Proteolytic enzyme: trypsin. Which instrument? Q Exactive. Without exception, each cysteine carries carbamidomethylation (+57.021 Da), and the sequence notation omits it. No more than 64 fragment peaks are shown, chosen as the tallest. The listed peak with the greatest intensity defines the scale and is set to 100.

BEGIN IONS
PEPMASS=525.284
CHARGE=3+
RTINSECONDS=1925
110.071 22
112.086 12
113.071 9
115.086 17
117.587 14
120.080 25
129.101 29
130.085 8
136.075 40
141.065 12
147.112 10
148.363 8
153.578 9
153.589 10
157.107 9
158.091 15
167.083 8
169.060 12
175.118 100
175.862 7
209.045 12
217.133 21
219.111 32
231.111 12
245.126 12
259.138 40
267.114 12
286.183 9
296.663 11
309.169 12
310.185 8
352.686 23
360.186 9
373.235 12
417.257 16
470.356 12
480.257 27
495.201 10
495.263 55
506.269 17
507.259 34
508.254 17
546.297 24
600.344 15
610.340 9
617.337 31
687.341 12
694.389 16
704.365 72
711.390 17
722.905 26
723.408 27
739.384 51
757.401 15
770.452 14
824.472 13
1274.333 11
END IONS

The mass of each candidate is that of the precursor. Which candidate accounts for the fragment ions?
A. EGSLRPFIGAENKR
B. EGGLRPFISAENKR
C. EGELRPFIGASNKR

EGGLRPFISAENKR (B). For the b and y ions, the match counts are 7 for A, 11 for B and 4 for C.

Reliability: 99%
Annotated peaks:
112.09 → imm R-17
120.08 → imm F
157.11 → y1-18
158.09 → y1-17
169.06 → b2-18
175.12 → y1
217.13 → internal-PF-28
245.13 → internal-PF
286.18 → y2-17
296.66 → b6-18^2+
309.17 → y5^2+
352.69 → y6^2+
417.26 → y3
495.26 → b5-18
506.27 → b10-17^2+
546.30 → y4
600.34 → y10-18^2+
610.34 → b6
617.34 → y5
687.34 → y6-17
694.39 → y12^2+
704.37 → y6
722.91 → y13^2+
723.41 → y13^2+ 13C
739.38 → b7-18
757.40 → b7